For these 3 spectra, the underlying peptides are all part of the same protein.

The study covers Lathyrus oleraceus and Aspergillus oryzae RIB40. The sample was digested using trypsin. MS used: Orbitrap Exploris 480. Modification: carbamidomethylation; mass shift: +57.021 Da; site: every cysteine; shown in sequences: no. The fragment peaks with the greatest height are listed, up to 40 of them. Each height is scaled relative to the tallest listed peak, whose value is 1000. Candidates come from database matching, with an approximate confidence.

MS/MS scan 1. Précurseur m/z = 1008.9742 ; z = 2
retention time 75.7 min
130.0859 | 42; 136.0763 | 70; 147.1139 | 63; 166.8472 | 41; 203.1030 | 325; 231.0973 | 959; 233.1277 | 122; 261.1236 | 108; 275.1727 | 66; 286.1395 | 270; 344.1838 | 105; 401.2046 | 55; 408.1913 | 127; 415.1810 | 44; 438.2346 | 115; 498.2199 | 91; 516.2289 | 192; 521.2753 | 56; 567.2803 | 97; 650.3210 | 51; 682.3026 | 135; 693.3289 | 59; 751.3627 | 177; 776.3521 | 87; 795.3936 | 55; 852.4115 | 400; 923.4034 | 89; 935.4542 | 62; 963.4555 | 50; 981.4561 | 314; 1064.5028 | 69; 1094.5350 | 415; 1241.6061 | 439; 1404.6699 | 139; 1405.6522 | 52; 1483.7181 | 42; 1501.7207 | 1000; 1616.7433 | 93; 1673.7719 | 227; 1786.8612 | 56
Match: TELGDPYFLEGLDEYQK [99%]
Fragment assignments: {"y1-NH3": 130.0859, "immonium Y": 136.0763, "y1": 147.1139, "a2": 203.1030, "b2": 231.0973, "internal PY-CO": 233.1277, "internal PY": 261.1236, "y2": 275.1727, "internal LGD": 286.1395, "b3": 344.1838, "b4": 401.2046, "internal PYF": 408.1913, "internal ELGD": 415.1810, "y3": 438.2346, "b5-H2O": 498.2199, "b5": 516.2289, "internal PYFL": 521.2753, "y4": 567.2803, "internal PYFLE": 650.3210, "y5": 682.3026, "y12++": 751.3627, "b7": 776.3521, "y6": 795.3936, "y7": 852.4115, "b8": 923.4034, "y8-H2O": 963.4555, "y8": 981.4561, "y9": 1094.5350, "y10": 1241.6061, "y11": 1404.6699, "y12-H2O": 1483.7181, "y12": 1501.7207, "y13": 1616.7433, "y14": 1673.7719, "y15": 1786.8612}

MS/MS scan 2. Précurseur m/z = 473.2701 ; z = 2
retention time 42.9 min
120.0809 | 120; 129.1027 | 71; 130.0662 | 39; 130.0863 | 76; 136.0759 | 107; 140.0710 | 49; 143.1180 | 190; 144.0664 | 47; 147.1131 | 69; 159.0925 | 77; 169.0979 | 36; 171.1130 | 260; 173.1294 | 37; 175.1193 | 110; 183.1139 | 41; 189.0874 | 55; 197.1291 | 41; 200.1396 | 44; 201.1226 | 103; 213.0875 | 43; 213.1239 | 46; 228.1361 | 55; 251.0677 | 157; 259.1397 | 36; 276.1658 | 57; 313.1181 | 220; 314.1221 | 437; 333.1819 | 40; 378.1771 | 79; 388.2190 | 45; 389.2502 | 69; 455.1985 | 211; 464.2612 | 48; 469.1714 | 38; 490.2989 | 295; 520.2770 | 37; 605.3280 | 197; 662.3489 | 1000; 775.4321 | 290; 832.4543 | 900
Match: LGLGDTITR [99%]
Fragment assignments: {"a2": 143.1180, "b2": 171.1130, "y1": 175.1193, "internal GLG": 228.1361, "y2-NH3": 259.1397, "y2": 276.1658, "y7++": 388.2190, "y3": 389.2502, "y4": 490.2989, "y5": 605.3280, "y6": 662.3489, "y7": 775.4321, "y8": 832.4543}

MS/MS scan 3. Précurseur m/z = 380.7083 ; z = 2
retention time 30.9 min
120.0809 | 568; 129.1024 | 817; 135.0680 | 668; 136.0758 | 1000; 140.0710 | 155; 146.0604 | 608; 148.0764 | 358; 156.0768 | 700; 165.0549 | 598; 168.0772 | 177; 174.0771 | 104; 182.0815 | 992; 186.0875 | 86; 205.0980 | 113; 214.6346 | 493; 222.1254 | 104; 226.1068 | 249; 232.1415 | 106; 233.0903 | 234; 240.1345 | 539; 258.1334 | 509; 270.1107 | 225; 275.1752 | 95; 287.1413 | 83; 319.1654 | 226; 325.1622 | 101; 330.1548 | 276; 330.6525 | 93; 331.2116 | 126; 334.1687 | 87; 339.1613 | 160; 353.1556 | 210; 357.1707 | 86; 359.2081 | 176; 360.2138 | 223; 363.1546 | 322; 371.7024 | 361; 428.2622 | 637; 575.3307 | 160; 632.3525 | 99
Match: QGFPVGR [99%]
Fragment assignments: {"immonium F": 120.0809, "b2-H2O": 168.0772, "b2": 186.0875, "y4++": 214.6346, "y2": 232.1415, "y3": 331.2116, "precursor-H2O++": 371.7024, "y4": 428.2622, "y5": 575.3307, "y6": 632.3525}

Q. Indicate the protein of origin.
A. DNA, SC005 (AO090005000169, Q2UT40, Aspergillus oryzae).

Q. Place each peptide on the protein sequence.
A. QGFPVGR (125-131), LGLGDTITR (165-173), TELGDPYFLEGLDEYQK (286-302).

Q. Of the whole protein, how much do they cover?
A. 6%, that is 33 of 531 residues.